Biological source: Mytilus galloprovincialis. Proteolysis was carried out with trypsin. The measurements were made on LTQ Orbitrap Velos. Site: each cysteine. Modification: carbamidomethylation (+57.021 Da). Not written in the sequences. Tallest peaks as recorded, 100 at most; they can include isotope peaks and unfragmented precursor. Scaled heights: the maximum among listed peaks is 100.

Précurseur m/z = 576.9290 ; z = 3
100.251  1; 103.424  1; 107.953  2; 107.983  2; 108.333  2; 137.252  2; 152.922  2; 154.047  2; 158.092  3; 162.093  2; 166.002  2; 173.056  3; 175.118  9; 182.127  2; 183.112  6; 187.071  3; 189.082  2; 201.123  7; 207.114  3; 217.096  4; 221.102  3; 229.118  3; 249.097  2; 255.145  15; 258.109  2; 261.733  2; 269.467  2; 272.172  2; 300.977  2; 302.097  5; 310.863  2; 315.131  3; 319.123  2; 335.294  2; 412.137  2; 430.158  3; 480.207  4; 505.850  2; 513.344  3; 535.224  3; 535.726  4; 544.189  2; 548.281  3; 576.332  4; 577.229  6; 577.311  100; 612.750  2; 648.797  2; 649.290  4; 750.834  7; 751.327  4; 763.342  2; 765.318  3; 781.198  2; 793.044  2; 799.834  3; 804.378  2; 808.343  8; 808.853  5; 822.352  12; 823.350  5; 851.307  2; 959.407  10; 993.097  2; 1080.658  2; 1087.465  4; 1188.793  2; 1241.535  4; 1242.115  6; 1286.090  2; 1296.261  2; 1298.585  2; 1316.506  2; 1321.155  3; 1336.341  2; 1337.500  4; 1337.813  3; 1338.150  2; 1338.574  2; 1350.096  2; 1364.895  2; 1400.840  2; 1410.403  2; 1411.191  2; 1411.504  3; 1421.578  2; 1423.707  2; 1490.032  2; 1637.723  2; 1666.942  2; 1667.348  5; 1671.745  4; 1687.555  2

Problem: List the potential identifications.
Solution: IDGEQVQHGGCSTANR
Certainty: 0.99

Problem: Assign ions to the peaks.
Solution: y1+ +R (175.118), y5+ (548.281), y7+ +GC (765.318), y8+ +G (822.352), y9+ +H (959.407), y9++ (480.207), y10+ +Q (1087.465), y14++ (750.834), y15++ +D (808.343), b2+ +ID (229.118), y1-NH3+ (158.092), y10-H2O++ (535.224), y10-NH3++ (535.726), y12-H2O++ (648.797), y12-NH3++ (649.290), y15-NH3++ (799.834), a2+ (201.123), int. DGE (302.097), int. GEQ (315.131), int. HGGC (412.137), int. DGEQ (430.158), y8+ isotope (823.350)

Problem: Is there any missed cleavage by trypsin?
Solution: The peptide contains none.

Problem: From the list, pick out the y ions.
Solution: y1, y5, y7, y8, y9, y10, y14 and y15.

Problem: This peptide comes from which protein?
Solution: Uncharacterized protein (MGAL_10B089157, A0A8B6EGA7), residues 255 to 270.